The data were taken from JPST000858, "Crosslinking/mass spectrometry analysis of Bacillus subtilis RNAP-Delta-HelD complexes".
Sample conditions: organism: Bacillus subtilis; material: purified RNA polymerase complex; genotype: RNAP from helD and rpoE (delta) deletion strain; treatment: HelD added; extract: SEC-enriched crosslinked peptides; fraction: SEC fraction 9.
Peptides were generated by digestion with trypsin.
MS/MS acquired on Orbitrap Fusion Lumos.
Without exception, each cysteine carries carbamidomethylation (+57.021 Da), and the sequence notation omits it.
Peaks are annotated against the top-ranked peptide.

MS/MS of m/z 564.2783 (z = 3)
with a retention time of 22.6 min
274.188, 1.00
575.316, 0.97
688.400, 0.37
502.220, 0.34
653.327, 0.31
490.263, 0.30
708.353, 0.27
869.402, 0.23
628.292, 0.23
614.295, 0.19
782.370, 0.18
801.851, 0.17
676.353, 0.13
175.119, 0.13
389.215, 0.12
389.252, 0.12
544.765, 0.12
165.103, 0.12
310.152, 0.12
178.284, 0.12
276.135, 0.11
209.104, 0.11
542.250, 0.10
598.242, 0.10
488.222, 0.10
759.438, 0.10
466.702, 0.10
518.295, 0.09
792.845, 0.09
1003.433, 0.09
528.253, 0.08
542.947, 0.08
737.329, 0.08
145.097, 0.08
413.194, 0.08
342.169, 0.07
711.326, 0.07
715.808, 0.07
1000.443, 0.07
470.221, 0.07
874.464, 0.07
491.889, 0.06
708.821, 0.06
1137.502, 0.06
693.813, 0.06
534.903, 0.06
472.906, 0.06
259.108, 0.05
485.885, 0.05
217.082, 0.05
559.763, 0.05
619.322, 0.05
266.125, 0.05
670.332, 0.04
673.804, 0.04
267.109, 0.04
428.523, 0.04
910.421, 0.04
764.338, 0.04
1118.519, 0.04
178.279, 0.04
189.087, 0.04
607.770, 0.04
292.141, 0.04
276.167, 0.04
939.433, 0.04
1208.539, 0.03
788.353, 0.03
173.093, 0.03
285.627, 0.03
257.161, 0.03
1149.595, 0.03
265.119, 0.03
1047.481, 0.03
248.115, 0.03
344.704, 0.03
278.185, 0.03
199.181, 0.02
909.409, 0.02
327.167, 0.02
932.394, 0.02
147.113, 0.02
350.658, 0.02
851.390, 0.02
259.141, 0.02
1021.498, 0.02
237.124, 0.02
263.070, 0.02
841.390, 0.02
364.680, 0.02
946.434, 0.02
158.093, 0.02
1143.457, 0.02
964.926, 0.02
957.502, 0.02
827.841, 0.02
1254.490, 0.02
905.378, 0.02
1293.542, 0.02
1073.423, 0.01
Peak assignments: y1 = 175.119; y2 = 276.167; y3 = 389.252; y4 = 518.295; y5 = 575.316; y6 = 688.400; y6^2 = 344.704; y7 = 759.438; y8 = 874.464; y9 = 1021.498; y10 = 1149.595; y12^2 = 708.353; b2 = 276.135; b3 = 413.194; b5 = 670.332; b7 = 932.394; b7^2 = 466.702; b8 = 1003.433; b8^2 = 502.220; y1-NH3 = 158.093; y2-NH3 = 259.141; y9-CH4SO = 957.502; y12-CH4SO^2 = 676.353; b2-NH3 = 259.108; b8-CH4SO = 939.433; parent-CH4SO^3 = 542.947
Call: FQHEKM(ox)DAIGELTR (secure)
Modifications: oxidation on M6; Calculated monoisotopic mass: 1689.8145 Da; Error: -0.8 ppm; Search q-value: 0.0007; Residues the ladder does not order: F1-Q2